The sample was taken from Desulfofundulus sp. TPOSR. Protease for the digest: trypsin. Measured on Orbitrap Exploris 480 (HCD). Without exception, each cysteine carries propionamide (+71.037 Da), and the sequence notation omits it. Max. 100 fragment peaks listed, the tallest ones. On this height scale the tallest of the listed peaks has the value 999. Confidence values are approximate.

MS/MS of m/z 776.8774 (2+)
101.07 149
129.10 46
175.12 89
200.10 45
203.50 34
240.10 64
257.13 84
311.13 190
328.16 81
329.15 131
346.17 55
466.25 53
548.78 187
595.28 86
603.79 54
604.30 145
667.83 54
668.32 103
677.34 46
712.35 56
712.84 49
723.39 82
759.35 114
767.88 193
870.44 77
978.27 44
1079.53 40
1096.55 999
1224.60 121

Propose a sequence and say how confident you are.
#1 EAQQPEFKEYQR (near certain, 99%)

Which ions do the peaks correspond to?
175.12 (y1), 466.25 (y3), 595.28 (y4), 723.39 (y5), 870.44 (y6), 1096.55 (y8), 548.78 (y8++), 1224.60 (y9), 712.35 (y11++), 329.15 (b3), 1079.53 (y8-NH3), 604.30 (y9-NH3++), 667.83 (y10-H2O++), 668.32 (y10-NH3++), 311.13 (b3-H2O), 767.88 (precursor-H2O++), 200.10 (internal AQ), 257.13 (internal QQ), 328.16 (internal AQQ), 101.07 (immonium Q)

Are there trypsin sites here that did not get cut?
1, located after K8.

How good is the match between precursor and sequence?
Calculated m/z 776.8732 implies an error of +5.5 ppm.

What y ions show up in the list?
y1, y3, y4, y5, y6, y8, y9 and y11.